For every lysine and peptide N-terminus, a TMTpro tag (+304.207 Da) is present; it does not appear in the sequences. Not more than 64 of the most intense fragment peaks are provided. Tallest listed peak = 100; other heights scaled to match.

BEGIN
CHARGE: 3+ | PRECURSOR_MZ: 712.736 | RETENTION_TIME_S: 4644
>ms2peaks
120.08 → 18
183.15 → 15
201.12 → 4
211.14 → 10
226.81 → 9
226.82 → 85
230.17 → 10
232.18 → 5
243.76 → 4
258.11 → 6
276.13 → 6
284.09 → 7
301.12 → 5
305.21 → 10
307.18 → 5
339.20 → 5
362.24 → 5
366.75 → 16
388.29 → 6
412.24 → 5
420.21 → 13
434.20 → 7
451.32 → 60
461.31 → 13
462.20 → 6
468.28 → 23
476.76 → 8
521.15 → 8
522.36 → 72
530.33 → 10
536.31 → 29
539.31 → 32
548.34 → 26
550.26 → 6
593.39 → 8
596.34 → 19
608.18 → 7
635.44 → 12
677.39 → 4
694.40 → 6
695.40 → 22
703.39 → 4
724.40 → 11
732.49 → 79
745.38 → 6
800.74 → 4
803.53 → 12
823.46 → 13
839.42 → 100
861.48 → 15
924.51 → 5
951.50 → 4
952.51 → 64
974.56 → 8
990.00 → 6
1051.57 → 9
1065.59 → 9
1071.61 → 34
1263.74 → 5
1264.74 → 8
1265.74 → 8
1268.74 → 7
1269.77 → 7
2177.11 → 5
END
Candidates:
1. GVSFQELPID[-18.0106]GNAAK, 85%
Modified residues: dehydration on D10
Chemical formula: C84[13C]14H156N20[15N]4O28
Matched intensity: 41%
Precursor neutral mass: 2135.186 Da
Order not shown by the fragments: D10-N12
Peak labels: 451.32 [y1] | 522.36 [y2] | 593.39 [y3] | 861.48 [y6] | 974.56 [y7] | 1071.61 [y8] | 536.31 [y8++] | 362.24 [b1] | 461.31 [b2] | 548.34 [b3] | 695.40 [b4] | 823.46 [b5] | 952.51 [b6] | 1065.59 [b7] | 530.33 [b3-H2O] | 677.39 [b4-H2O] | 924.51 [a6] | 550.26 [internal-PID[-18.0106]GNA] | 120.08 [immonium F] | 305.21 [cleaved tag]

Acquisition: enzyme=trypsin. The mass spectrometer used for acquisition was Orbitrap Fusion Lumos.